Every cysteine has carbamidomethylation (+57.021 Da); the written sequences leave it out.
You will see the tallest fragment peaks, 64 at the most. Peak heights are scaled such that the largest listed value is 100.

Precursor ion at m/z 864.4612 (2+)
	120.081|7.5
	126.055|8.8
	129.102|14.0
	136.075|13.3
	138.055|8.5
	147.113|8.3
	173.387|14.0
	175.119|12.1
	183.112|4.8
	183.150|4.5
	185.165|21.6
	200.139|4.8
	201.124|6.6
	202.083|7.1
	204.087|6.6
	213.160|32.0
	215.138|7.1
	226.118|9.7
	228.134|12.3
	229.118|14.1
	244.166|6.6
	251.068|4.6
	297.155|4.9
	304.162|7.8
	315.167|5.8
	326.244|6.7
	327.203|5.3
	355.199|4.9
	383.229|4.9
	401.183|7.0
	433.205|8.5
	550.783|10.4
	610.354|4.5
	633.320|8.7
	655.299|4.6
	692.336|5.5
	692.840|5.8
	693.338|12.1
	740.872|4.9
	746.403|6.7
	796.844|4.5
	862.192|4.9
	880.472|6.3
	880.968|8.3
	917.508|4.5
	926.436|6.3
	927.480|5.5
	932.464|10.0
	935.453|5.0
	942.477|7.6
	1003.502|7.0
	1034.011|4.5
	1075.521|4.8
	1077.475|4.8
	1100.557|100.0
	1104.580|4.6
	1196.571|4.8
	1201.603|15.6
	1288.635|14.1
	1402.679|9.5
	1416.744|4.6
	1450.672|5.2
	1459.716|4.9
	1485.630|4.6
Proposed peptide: LVLNSTPAGELTVEER (0.99)
Chemical formula: C74H126N20O27 | Calculated mass: 1726.9101 Da | Precursor error: -1.3 ppm | Matched intensity: 63% | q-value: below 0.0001
What each peak is: 175.119 -> y1, 183.112 -> int(TV-H2O), 185.165 -> a2, 200.139 -> int(LN-CO), 201.124 -> int(TV), 202.083 -> int(NS), 213.160 -> b2, 215.138 -> int(LT), 226.118 -> int(PAG), 228.134 -> int(LN), 229.118 -> int(VE), 297.155 -> int(LNS-H2O), 304.162 -> y2, 315.167 -> int(LNS), 326.244 -> b3, 327.203 -> int(VLN), 433.205 -> y3, 550.783 -> y10++, 610.354 -> b6-H2O, 633.320 -> y5, 692.840 -> y13-H2O++, 693.338 -> y13-NH3++, 746.403 -> y6, 932.464 -> y8, 1003.502 -> y9, 1100.557 -> y10, 1201.603 -> y11, 1288.635 -> y12, 1402.679 -> y13

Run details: Recorded for this sample: organism: human gut microbiota; material: fecal microbes (stool). Enzyme used for proteolysis: trypsin. Acquisition details: instrument Orbitrap Fusion, fragmentation HCD.